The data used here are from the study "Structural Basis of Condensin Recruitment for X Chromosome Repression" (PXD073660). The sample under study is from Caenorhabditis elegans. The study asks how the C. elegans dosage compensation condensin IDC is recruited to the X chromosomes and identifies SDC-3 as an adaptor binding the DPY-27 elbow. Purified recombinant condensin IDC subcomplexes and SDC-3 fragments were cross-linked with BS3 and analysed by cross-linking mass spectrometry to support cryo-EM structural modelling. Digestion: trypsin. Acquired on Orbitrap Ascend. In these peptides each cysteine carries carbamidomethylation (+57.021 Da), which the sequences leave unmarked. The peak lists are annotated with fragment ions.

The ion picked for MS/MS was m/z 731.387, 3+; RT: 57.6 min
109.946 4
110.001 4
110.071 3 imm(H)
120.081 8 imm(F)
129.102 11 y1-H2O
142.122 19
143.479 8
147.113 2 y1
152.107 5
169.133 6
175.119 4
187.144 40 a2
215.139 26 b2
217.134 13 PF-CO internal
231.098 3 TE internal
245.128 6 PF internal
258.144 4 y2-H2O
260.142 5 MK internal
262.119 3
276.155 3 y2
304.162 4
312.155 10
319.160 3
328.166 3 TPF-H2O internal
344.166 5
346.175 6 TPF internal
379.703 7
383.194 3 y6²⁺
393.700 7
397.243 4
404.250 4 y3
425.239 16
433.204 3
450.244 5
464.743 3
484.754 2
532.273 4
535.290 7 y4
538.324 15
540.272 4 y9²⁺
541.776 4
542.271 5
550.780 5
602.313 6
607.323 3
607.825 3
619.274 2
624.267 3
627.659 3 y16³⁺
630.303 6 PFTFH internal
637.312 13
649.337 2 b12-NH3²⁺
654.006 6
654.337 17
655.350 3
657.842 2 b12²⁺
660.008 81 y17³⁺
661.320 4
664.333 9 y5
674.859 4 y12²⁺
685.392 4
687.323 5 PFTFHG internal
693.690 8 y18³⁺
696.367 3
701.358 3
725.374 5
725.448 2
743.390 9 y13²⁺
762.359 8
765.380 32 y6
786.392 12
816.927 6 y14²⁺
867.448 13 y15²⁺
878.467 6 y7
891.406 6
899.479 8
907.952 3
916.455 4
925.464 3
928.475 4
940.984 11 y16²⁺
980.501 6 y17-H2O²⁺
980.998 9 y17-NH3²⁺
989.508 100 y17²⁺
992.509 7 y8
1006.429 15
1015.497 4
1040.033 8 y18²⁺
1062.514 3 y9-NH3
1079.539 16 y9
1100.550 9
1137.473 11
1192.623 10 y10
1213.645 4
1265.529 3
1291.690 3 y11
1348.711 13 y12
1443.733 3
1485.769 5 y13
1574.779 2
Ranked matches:
  ITPFTFHGVISNITEMKEK, 0.99
Modifications: none
Elemental formula: C100H158N24O29S
Bond coverage: 18 of 18
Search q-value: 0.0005
Protein match: Zinc finger protein sdc-3 (sdc-3, P34706)
Protein positions: 1910-1928
Order not fixed by the main ion series: none